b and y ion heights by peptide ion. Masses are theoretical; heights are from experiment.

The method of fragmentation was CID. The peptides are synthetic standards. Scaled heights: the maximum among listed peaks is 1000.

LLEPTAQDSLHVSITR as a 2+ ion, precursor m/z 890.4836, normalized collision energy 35
276.1666(12) = y2+
356.2180(9) = b3+
389.2507(13) = y3+
453.2708(2) = b4+
456.7667(1) = y8++
476.2827(137) = y4+
514.2802(9) = y9++
554.3184(3) = b5+
575.3511(62) = y5+
578.3094(4) = y10++
603.3117(2) = b11++
625.3555(21) = b6+
664.3519(16) = y12++
696.3619(5) = b13++
712.8782(1000) = y13++
752.9039(3) = b14++
753.4141(17) = b7+
777.3995(77) = y14++
803.4278(1) = b15++
825.4941(29) = y7+
833.9416(12) = y15++
868.4411(28) = b8+
912.5261(96) = y8+
955.4731(5) = b9+
1027.5531(90) = y9+
1068.5571(19) = b10+
1155.6117(86) = y10+
1205.6161(41) = b11+
1226.6488(38) = y11+
1304.6844(79) = b12+
1327.6964(11) = y12+
1391.7166(12) = b13+
1424.7493(81) = y13+
1504.8005(12) = b14+
1553.7919(7) = y14+
1605.8483(7) = b15+

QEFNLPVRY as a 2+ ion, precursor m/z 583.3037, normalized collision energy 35
182.0812(18) = y1+
258.1085(35) = b2+
324.1974(1) = y5++
338.1823(114) = y2+
381.2189(5) = y6++
405.1768(26) = b3+
437.2507(23) = y3+
454.7531(34) = y7++
492.7667(116) = b8++
519.2198(22) = b4+
519.2744(22) = y8++
534.3035(1000) = y4+
632.3038(59) = b5+
647.3875(91) = y5+
729.3566(4) = b6+
761.4304(72) = y6+
828.4250(13) = b7+
908.4988(109) = y7+
984.5261(18) = b8+
1037.5415(10) = y8+

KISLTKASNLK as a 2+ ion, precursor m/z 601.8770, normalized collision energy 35
242.1863(74) = b2+
260.1969(42) = y2+
272.1787(8) = b5++
329.2183(36) = b3+
374.2398(38) = y3+
381.2294(23) = y7++
415.2607(24) = b8++
437.7715(56) = y8++
442.3024(91) = b4+
461.2718(151) = y4+
472.2822(83) = b9++
481.2875(590) = y9++
528.8242(131) = b10++
532.3090(212) = y5+
537.8295(1000) = y10++
543.3501(93) = b5+
660.4039(174) = y6+
671.4450(105) = b6+
742.4822(48) = b7+
761.4516(312) = y7+
829.5142(51) = b8+
874.5356(99) = y8+
943.5571(122) = b9+
961.5677(821) = y9+
1056.6411(180) = b10+
1074.6517(281) = y10+

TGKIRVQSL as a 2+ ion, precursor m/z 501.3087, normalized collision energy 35
159.0764(31) = b2+
219.1339(195) = y2+
278.6819(11) = b5++
287.1714(150) = b3+
328.2161(34) = b6++
347.1925(50) = y3+
358.2267(3) = y6++
392.2454(424) = b7++
400.2554(321) = b4+
422.2742(1000) = y7++
435.7614(434) = b8++
446.2609(43) = y4+
450.7849(363) = y8++
556.3566(204) = b5+
602.3621(656) = y5+
655.4250(186) = b6+
715.4461(972) = y6+
783.4835(381) = b7+
843.5411(65) = y7+
870.5156(27) = b8+
900.5625(14) = y8+

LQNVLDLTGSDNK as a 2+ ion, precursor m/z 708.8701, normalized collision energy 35
242.1499(185) = b2+
261.1557(55) = y2+
311.1456(3) = y6++
356.1928(141) = b3+
376.1827(39) = y3+
425.2010(4) = y8++
455.2613(294) = b4+
463.2147(91) = y4+
520.2361(353) = y5+
531.2773(3) = y10++
568.3453(174) = b5+
588.2988(20) = y11++
621.2839(381) = y6+
652.3281(81) = y12++
683.3723(146) = b6+
734.3679(229) = y7+
796.4564(133) = b7+
849.3948(571) = y8+
897.5040(147) = b8+
954.5255(41) = b9+
962.4789(1000) = y9+
1041.5575(36) = b10+
1061.5474(180) = y10+
1156.5845(84) = b11+
1175.5902(732) = y11+
1270.6273(22) = b12+
1303.6488(1) = y12+